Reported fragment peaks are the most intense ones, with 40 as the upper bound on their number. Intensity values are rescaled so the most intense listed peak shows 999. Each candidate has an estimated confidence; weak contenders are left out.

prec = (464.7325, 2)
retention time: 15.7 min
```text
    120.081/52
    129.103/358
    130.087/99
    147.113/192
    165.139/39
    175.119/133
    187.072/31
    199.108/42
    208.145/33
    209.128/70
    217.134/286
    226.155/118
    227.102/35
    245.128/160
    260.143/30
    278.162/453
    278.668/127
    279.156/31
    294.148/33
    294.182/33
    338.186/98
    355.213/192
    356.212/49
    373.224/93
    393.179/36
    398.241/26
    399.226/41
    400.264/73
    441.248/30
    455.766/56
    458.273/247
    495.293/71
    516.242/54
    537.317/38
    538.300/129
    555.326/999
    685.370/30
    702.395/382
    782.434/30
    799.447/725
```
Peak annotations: 147.113 -> y1, 129.103 -> y1-H2O, 130.087 -> y1-NH3
Suggested sequence: LGEHDMVK
Chance of being right: 30%
Neutral mass: 927.450 Da

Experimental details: The sample under study is from Moorella thermoacetica ATCC 39073. The sample: strain: ATCC 39073. enzyme=trypsin. The peptide ions were fragmented by HCD; the mass spectrometer was Orbitrap Fusion Lumos.